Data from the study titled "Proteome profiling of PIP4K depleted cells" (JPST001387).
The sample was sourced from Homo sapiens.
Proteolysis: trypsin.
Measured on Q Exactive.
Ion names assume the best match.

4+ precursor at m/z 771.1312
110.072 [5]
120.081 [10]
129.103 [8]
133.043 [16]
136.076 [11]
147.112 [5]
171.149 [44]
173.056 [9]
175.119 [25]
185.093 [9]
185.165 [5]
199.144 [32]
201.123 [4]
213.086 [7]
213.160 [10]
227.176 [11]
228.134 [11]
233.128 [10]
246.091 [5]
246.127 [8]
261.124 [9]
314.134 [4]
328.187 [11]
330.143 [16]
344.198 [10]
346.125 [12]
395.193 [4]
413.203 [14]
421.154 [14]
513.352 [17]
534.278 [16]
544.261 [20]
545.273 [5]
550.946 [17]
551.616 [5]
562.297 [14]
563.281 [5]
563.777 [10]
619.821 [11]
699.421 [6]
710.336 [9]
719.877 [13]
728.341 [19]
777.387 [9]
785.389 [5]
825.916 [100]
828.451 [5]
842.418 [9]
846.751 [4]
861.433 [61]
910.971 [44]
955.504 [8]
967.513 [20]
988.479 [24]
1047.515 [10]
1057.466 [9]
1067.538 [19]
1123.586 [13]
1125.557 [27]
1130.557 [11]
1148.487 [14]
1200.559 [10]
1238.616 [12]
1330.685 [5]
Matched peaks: 175.119 y_1; 513.352 y_4; 699.421 y_6; 828.451 y_7; 1125.557 y_9; 563.281 y_9++; 1238.616 y_10; 619.821 y_10++; 719.877 y_12++; 777.387 y_13++; 825.916 y_14++; 550.946 y_14+++; 861.433 y_15++; 910.971 y_16++; 967.513 y_17++; 785.389 y_20+++; 846.751 y_22+++; 199.144 b_2; 328.187 b_3; 544.261 b_5; 728.341 b_7; 988.479 b_9; 1148.487 b_10; 1047.515 b_19++; 710.336 b_7-H2O; 171.149 a_2; 185.093 PS internal; 185.165 IV-CO internal; 201.123 TV internal; 213.086 DP internal; 213.160 IV internal; 233.128 PY-CO internal; 261.124 PY internal; 314.134 TDP internal; 346.125 ETD internal; 413.203 PDTV internal; 421.154 PYC[+57.0215] internal; 110.072 imm H; 133.043 imm C(cam); 136.076 imm Y
First choice: VVETDPSPYC[+57.0215]IVAPDTVIHC[+57.0215]EGEPIKR [0.99]
Mods: carbamidomethylation on C10 and carbamidomethylation on C20
Calculated monoisotopic mass: 3080.4947 Da
Mass error: +0.3 ppm
Intensity explained: 75%
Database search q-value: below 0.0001
From protein: Transitional endoplasmic reticulum ATPase (VCP, P55072)
Neutral mass: 3080.496 Da